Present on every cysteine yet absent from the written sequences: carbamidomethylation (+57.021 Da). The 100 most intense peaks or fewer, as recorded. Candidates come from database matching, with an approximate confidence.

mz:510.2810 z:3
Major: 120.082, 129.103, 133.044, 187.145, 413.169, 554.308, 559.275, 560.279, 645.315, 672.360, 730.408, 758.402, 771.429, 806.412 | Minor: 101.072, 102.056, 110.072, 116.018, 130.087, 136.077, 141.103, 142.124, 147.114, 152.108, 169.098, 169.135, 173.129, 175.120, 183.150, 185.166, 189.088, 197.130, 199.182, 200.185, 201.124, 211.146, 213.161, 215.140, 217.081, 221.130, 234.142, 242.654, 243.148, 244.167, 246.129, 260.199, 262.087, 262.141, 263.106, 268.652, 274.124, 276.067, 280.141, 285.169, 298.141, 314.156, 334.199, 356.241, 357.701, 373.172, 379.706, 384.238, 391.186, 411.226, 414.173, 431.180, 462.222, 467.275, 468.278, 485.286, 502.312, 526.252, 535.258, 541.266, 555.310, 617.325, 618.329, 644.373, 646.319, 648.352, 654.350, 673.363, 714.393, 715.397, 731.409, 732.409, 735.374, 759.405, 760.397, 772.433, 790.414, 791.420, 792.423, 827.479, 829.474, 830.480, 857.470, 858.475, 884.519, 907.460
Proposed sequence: RAGVTCIVLPAEN[Deamidated]K
How sure: firm
PTMs: deamidation on N13 | Elemental formula: C65H113N19O21S | Calculated mass: 1527.8079 Da | Error: +8.7 ppm | Matched intensity: 59% | Bonds covered: 11 of 13 | Protein match: Lon protease homolog, mitochondrial (LONP1, P36776) | Species: Homo sapiens | Order not fixed by the main ion series: R1-G3
Assigned peaks:
147.114 y1
262.141 y2
391.186 y3
462.222 y4
559.275 y5
280.141 y5++
672.360 y6
771.429 y7
884.519 y8
285.169 b3
384.238 b4
485.286 b5
243.148 b5++
645.315 b6
758.402 b7
379.706 b7++
857.470 b8
129.103 y1-H2O
130.087 y1-NH3
373.172 y3-H2O
541.266 y5-H2O
654.350 y6-H2O
467.275 b5-H2O
234.142 b5-H2O++
314.156 b6-H2O++
356.241 a4
617.325 a6
730.408 a7
829.474 a8
298.141 internal PAE
411.226 internal LPAE
413.169 internal PAEN[Deamidated]
102.056 imm. E
133.044 imm. C(cam)
414.173 internal PAEN[Deamidated] iso1
468.278 b5-H2O iso1
560.279 y5 iso1
618.329 a6 iso1
646.319 b6 iso1
673.363 y6 iso1
731.409 a7 iso1
732.409 a7 iso2
759.405 b7 iso1
772.433 y7 iso1
830.480 a8 iso1
858.475 b8 iso1

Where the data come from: Taxon: Homo sapiens. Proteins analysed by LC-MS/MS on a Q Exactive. Experimental condition: method: Q Exactive, LC-MS/MS. Digested with trypsin. The peptide ions were fragmented by HCD.